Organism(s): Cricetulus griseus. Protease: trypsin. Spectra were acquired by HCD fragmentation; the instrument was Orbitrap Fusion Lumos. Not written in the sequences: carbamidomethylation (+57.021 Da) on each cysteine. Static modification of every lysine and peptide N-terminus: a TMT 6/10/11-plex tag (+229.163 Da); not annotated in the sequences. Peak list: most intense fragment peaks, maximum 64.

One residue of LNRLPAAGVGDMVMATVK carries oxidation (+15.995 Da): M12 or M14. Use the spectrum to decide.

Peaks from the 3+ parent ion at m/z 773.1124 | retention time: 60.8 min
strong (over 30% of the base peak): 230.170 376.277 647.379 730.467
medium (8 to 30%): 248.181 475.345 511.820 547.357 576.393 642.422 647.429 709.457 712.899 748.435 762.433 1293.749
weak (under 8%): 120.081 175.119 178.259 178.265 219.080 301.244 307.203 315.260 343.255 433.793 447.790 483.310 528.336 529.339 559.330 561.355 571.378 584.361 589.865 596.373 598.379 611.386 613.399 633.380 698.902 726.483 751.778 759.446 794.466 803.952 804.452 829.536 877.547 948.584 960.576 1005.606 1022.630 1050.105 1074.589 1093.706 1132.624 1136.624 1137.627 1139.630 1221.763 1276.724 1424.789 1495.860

The location is M14: LNRLPAAGVGDMVM[+15.9949]ATVK. With the modification on M14 there is a fit to b12^2+ at 712.899, b13^2+ at 762.433 and b12 at 1424.789; with it on M12 there is not.

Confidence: 99%
Ion assignments:
219.080  M[+15.9949]A internal
230.170  intact tag
307.203  b3^2+
315.260  a1
343.255  b1
376.277  y1
447.790  b6^2+
475.345  y2
483.310  b7^2+
511.820  b8^2+
561.355  b9^2+
576.393  y3
589.865  b10^2+
596.373  b3-17
613.399  b3
647.379  b11^2+
647.429  y4
709.457  b4-17
712.899  b12^2+
726.483  b4
730.467  y5-64
751.778  precursor-64^3+
762.433  b13^2+
794.466  y5
829.536  y6-64
877.547  b6-17
948.584  b7-17
960.576  y7-64
1005.606  b8-17
1022.630  b8
1132.624  y9-64
1276.724  b11-17
1293.749  b11
1424.789  b12